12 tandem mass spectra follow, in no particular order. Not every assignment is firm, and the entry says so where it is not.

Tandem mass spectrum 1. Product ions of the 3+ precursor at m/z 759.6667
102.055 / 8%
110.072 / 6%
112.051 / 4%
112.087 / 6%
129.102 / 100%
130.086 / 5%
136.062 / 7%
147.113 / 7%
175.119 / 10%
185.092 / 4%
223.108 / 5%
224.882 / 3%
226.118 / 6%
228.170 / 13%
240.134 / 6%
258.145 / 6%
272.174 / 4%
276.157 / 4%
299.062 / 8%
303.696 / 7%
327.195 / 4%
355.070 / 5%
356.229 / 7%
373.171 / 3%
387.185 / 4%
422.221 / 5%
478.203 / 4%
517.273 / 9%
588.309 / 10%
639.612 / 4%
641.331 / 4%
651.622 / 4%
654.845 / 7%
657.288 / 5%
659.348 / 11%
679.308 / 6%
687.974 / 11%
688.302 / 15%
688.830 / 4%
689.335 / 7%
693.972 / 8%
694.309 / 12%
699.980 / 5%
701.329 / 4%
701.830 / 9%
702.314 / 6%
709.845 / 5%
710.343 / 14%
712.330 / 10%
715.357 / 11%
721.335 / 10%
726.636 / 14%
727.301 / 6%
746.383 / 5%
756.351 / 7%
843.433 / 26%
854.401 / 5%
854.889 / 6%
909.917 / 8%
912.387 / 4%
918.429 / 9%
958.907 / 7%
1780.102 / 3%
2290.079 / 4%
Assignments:
  147.113 y1
  517.273 y5
  588.309 y6
  659.348 y7
  746.383 y8
  843.433 y9
  422.221 y9²⁺
  712.330 y14²⁺
  726.636 y20³⁺
  228.170 b2
  356.229 b3
  129.102 y1-H2O
  130.086 y1-NH3
  258.145 y2-NH3
  854.889 y17-H3PO4²⁺
  912.387 y18-H3PO4²⁺
  756.351 b7-H3PO4
  102.055 immonium E
Likeliest peptide: VKQDSES(ph)PKSTS(ph)PSAAGGQQK
Certainty: tentative, 45%
Alternative assignments: VKQDSES(ph)PKS(ph)TSPSAAGGQQK, speculative, 15%; VKQDSES(ph)PKST(ph)SPSAAGGQQK, speculative, 15%; VKQDS(ph)ESPKSTS(ph)PSAAGGQQK, speculative, 10%

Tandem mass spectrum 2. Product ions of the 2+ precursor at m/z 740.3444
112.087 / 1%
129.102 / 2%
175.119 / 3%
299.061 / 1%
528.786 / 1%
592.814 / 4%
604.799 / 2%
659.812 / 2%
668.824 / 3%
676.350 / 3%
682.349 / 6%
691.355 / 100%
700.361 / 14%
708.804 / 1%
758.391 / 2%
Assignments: none made
Likeliest peptide: no confident match

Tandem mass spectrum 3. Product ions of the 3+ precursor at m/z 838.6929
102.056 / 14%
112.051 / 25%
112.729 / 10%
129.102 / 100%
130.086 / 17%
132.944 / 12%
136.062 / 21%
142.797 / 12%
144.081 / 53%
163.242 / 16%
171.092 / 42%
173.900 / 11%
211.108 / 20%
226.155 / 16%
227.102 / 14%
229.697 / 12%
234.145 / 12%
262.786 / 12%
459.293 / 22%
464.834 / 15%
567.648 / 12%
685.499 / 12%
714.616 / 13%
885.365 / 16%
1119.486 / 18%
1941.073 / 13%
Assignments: none made
Likeliest peptide: no reliable match

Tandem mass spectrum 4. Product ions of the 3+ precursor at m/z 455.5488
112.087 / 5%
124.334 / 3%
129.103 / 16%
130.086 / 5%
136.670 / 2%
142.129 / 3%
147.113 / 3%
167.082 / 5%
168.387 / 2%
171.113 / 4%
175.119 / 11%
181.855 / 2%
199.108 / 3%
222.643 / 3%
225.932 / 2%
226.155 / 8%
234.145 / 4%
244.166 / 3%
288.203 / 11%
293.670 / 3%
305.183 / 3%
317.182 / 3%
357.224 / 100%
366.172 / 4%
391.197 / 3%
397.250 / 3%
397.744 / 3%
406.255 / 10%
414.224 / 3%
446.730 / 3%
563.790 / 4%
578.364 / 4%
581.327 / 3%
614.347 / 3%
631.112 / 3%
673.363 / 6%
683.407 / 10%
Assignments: none made
Likeliest peptide: no peptide assigned

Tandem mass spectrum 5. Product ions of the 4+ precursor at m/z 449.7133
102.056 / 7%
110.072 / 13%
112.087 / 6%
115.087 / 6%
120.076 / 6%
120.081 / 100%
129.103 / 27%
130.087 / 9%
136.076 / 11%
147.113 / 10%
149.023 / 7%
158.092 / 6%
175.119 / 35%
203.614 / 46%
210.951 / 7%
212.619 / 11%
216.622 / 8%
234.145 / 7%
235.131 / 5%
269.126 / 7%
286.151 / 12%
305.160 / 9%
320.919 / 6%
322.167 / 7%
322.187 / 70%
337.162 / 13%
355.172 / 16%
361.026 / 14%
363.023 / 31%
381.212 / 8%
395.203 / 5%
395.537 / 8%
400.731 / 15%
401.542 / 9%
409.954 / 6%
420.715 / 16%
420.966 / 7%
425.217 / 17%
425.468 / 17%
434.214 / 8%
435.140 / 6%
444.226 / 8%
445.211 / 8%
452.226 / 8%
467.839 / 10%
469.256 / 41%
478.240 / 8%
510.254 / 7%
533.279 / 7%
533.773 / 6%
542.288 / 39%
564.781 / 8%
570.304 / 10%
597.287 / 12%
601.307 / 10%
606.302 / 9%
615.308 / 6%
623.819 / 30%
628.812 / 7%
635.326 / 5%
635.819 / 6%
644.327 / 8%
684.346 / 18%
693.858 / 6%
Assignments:
  175.119 y1
  322.187 y2
  469.256 y3
  235.131 y3²⁺
  570.304 y4
  684.346 y5
  478.240 y7²⁺
  542.288 y8²⁺
  623.819 y9²⁺
  286.151 b2
  158.092 y1-NH3
  305.160 y2-NH3
  533.279 y8-H2O²⁺
  533.773 y8-NH3²⁺
  269.126 b2-NH3
  355.172 b3-H3PO4
  435.140 b3-H2O
  452.226 b4-H3PO4
  564.781 b9-H3PO4²⁺
  102.056 a1
  425.217 precursor-H3PO4⁴⁺
  445.211 precursor-H2O⁴⁺
  112.087 immonium R-NH3
  120.081 immonium F
  136.076 immonium Y
  425.468 precursor-H3PO4⁴⁺ 13C
Likeliest peptide: ERS(ph)PYKRDNTFFR
Certainty: firm, 99%
Intensity explained: 56%; Order not shown by the fragments: E1-R2, S3-P4, R7-D8

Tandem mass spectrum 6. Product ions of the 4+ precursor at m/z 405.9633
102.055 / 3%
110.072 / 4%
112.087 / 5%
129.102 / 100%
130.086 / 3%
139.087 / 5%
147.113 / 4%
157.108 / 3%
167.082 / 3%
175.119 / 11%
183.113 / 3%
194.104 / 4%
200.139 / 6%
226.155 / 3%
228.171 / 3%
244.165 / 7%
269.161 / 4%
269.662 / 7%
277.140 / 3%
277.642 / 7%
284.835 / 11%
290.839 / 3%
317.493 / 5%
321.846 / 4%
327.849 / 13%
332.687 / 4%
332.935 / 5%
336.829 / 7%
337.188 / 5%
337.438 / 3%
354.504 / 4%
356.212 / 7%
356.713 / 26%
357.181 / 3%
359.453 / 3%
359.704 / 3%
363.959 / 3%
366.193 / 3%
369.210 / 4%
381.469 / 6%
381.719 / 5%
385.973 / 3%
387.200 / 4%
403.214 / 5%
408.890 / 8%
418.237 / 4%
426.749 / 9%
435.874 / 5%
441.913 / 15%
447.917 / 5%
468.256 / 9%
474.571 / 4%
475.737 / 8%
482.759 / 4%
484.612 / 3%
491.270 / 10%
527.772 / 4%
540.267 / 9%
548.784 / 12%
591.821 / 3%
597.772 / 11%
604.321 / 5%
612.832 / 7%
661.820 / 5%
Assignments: none made
Likeliest peptide: unassigned

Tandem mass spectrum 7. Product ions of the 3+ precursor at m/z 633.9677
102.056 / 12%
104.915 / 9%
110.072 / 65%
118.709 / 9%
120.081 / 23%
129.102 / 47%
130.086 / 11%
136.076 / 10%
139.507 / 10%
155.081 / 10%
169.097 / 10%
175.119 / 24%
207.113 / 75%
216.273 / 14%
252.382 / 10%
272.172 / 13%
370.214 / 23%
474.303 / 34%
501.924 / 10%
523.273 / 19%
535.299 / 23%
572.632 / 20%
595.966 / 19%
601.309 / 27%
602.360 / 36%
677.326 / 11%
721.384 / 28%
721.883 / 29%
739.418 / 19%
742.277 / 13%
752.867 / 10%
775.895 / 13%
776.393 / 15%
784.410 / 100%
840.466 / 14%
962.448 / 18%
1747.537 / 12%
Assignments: none made
Likeliest peptide: unidentified

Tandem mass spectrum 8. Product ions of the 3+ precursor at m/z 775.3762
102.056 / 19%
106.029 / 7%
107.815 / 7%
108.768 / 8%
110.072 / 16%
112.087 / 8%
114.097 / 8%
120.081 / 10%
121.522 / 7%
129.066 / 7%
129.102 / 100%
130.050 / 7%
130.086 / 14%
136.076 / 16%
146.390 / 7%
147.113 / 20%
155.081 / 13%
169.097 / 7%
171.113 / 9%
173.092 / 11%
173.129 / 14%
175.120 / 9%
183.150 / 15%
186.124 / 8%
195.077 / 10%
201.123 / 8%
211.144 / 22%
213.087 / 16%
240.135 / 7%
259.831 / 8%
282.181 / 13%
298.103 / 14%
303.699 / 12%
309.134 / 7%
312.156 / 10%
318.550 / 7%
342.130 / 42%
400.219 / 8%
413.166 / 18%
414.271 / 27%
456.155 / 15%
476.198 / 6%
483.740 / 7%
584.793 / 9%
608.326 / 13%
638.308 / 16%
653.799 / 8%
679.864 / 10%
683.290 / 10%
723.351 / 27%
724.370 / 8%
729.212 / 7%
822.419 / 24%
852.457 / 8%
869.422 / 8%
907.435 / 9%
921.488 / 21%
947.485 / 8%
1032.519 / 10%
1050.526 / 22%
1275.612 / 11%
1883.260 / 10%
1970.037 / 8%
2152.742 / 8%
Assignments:
  147.113 y1
  608.326 y6
  723.351 y7
  822.419 y8
  921.488 y9
  1050.526 y10
  173.092 b2
  414.271 b4
  129.102 y1-H2O
  130.086 y1-NH3
  1032.519 y10-H2O
  155.081 b2-H2O
  869.422 b8-H3PO4
  483.740 b9-H3PO4²⁺
  102.056 immonium E
Likeliest peptide: ATKIPC(cam)ES(ph)PPLEVVDTTASTK
Certainty: firm, 99%
Intensity explained: 39%; Order not shown by the fragments: A1-T2, K3-I4, P5-L11, T16-T20

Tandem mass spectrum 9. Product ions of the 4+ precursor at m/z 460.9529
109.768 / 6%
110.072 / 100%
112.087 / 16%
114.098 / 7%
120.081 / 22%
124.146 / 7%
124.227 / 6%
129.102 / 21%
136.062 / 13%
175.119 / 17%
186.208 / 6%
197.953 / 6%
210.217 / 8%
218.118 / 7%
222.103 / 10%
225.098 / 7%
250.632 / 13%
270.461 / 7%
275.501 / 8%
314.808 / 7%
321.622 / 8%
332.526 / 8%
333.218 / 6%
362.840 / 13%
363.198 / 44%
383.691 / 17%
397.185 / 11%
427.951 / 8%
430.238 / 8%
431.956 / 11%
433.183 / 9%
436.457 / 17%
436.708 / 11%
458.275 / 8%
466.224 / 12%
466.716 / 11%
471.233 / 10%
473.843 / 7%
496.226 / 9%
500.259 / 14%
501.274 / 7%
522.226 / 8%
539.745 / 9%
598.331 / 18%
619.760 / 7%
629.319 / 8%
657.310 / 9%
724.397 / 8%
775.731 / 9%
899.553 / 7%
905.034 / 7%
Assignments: none made
Likeliest peptide: no confident match

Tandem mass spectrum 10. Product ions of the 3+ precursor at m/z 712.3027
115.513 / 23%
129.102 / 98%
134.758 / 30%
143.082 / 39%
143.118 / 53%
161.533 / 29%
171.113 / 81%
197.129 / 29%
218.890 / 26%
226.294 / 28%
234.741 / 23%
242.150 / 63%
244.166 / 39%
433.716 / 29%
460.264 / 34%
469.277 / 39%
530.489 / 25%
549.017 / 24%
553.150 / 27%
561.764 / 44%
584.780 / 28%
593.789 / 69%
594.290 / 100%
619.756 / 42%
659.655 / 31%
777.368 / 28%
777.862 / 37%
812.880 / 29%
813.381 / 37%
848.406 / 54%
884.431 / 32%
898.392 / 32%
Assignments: none made
Likeliest peptide: none found

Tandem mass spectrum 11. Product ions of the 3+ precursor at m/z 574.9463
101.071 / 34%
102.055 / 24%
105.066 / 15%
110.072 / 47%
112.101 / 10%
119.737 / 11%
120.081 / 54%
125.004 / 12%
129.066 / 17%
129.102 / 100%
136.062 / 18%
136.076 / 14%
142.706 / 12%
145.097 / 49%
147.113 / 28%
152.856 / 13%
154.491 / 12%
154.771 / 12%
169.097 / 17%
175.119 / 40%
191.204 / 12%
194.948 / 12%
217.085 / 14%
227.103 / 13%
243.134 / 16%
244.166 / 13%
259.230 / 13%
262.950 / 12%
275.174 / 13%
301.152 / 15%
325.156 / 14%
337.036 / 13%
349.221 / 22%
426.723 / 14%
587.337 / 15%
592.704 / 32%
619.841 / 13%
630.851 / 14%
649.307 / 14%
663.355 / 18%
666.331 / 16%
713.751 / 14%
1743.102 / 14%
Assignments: none made
Likeliest peptide: unassigned

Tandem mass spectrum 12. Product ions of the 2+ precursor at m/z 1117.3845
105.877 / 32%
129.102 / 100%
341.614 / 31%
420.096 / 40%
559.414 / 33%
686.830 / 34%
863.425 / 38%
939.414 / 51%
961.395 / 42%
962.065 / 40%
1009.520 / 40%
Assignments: none made
Likeliest peptide: no reliable match

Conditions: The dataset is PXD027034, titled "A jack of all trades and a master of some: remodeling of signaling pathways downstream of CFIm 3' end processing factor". The origin of the sample is Homo sapiens. Data were collected on Q Exactive HF.